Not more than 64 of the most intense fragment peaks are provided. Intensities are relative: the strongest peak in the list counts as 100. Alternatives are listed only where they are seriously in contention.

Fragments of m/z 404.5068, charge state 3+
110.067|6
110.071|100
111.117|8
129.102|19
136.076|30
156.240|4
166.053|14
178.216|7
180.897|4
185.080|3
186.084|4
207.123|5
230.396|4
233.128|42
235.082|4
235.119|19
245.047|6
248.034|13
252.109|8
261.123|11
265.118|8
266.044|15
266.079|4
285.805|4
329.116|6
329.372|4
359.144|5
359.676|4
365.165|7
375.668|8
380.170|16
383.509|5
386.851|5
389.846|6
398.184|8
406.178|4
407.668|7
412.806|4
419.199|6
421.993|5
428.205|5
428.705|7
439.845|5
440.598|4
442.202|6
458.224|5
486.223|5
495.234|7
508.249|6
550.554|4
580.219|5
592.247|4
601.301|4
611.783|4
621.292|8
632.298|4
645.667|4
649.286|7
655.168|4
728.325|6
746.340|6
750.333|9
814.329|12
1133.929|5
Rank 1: HPYPHNHYM[+15.9949] (prob. 99%)
Chemical formula: C55H70N16O14S | Calculated mass: 1210.4978 Da | Share of listed intensity explained: 61% | Cleavages seen: 7 of 8 | Protein: Cbp/p300-interacting transactivator 2 (CITED2, Q99967) | Protein's organism: Homo sapiens | Observed mass: 1210.499 Da | Order taken from the database: H1-P2
Annotation: y1 166.05 | y2 329.12 | y4 580.22 | y5²⁺ 359.14 | y6 814.33 | y6²⁺ 407.67 | b2 235.12 | b3 398.18 | b4 495.23 | b5 632.30 | b6 746.34 | b7²⁺ 442.20 | y2-CH4SO 265.12 | y6-CH4SO 750.33 | y6-CH4SO²⁺ 375.67 | b3-H2O 380.17 | b6-H2O 728.33 | a2 207.12 | internal-PY-CO 233.13 | internal-HN 252.11 | internal-PY 261.12 | internal-PHNH 486.22 | internal-PHNHY 649.29 | immonium H 110.07 | immonium Y 136.08

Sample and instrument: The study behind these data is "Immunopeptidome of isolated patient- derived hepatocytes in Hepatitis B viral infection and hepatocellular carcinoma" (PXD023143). Sample from Homo sapiens. Experimental condition: extract: HLA-I bound peptides (immunoprecipitation). The analysis was done without digesting the sample with a protease. The instrument was Orbitrap Fusion Lumos, and the fragmentation method was HCD.